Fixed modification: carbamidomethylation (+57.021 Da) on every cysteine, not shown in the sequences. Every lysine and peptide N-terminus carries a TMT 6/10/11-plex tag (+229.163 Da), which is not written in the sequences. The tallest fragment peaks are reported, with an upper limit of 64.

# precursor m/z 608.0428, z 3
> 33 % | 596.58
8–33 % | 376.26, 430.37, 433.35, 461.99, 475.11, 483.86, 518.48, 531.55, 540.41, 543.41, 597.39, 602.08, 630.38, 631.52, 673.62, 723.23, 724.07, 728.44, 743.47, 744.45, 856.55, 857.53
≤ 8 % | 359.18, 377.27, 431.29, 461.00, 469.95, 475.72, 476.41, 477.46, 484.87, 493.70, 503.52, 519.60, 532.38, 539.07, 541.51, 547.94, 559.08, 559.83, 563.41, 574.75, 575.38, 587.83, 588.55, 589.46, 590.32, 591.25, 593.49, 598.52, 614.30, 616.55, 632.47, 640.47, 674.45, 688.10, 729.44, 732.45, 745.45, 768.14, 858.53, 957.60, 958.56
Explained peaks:
359.18: y3
430.37: y4
543.41: y5
630.38: y6
743.47: y7
856.55: y8
957.60: y9
547.94: y10++
728.44: b5
433.35: b6++
483.86: b7++
540.41: b8++
640.47: b10++
531.55: b8-H2O++
596.58: b9++ or y11-NH3++
602.08: parent-H2O+++
431.29: y4 isotope
729.44: b5 isotope
744.45: y7 isotope
857.53: y8 isotope
958.56: y9 isotope
Proposed peptides:
1. LGTINHTLLSIAALR, probability 0.99
Elemental formula: C79[13C]4H145N22[15N]O22
Share of listed intensity explained: 52%
Bond coverage: 8 of 14
Protein: ATP-dependent dethiobiotin synthetase BioD (bioD, Q31SA7)
Residues: 140-154
Taxon: Synechococcus elongatus
Observed mass: 1821.107 Da
Residues the ladder does not order: L1-N5, A13-R15

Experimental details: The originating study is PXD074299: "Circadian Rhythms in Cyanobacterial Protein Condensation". The sample was obtained from Synechococcus elongatus PCC 7942 = FACHB-805. Pellet and supernatant proteins chloroform-methanol extracted, trypsin digested, TMT labelled and fractionated; nano C18 Reprosil column, 180 min ACN gradient, Orbitrap Fusion Lumos DDA top20 HCD. Sample conditions: strain: PCC 7942; time: dusk; extract: insoluble pellet fraction. Protease: trypsin. Spectra were acquired by CID fragmentation; the instrument was Orbitrap Fusion Lumos. Fragment tolerance: 0.5 m/z.